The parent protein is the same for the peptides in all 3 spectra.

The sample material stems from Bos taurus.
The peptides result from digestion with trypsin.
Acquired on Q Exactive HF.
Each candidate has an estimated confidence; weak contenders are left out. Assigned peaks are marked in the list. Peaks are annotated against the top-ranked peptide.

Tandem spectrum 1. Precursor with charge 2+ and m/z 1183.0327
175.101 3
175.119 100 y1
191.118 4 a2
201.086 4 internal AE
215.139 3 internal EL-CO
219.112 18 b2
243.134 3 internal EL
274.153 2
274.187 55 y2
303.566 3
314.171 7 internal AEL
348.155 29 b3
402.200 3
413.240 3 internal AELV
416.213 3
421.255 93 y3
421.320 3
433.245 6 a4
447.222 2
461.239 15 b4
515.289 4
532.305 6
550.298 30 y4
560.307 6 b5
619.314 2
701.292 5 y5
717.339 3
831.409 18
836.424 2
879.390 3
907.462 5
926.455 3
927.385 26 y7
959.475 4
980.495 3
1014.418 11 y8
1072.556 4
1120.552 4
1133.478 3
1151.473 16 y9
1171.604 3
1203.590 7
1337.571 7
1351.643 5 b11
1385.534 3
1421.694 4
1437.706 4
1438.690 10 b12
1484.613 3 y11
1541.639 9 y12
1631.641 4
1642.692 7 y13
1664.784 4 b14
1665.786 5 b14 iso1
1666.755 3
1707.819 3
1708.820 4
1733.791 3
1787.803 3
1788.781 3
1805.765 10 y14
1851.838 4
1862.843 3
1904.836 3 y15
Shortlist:
  FAELVYTGFWHSPEC[Trioxidation]EFVR	90%

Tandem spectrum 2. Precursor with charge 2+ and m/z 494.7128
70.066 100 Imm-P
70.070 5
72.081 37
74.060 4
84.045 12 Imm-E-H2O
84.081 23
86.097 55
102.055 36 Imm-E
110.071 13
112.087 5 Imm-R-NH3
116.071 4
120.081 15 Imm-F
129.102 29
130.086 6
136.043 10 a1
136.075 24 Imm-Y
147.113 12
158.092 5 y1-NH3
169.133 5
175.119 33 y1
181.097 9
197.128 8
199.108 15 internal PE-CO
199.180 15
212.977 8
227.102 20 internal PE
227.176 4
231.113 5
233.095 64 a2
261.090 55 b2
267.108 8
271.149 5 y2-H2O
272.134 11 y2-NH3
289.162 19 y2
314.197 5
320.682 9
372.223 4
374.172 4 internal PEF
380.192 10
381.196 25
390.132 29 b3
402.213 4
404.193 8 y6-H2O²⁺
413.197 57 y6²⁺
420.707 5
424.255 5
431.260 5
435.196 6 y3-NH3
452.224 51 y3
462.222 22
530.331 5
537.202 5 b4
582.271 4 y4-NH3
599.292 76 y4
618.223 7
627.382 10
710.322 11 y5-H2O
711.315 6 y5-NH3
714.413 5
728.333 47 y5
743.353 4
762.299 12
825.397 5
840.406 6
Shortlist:
  M[Dioxidation]PEFYNR	90%

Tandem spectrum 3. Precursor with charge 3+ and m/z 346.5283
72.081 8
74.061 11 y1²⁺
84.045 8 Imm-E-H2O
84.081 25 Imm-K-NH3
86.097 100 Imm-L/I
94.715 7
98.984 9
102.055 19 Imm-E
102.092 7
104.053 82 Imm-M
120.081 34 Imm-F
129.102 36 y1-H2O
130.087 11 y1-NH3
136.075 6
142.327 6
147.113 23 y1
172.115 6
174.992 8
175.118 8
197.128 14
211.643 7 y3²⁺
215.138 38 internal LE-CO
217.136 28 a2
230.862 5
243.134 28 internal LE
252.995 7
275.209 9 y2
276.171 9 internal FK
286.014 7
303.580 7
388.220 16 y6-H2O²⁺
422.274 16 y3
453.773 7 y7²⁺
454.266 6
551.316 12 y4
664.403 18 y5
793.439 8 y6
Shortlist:
  MLEIEFKK	99%

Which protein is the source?
Argininosuccinate synthase (ASS1, P14568).

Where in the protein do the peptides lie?
MPEFYNR (147-153), MLEIEFKK (222-229), FAELVYTGFWHSPECEFVR (317-335).

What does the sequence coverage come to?
That is 34 of 412 residues, so 8%.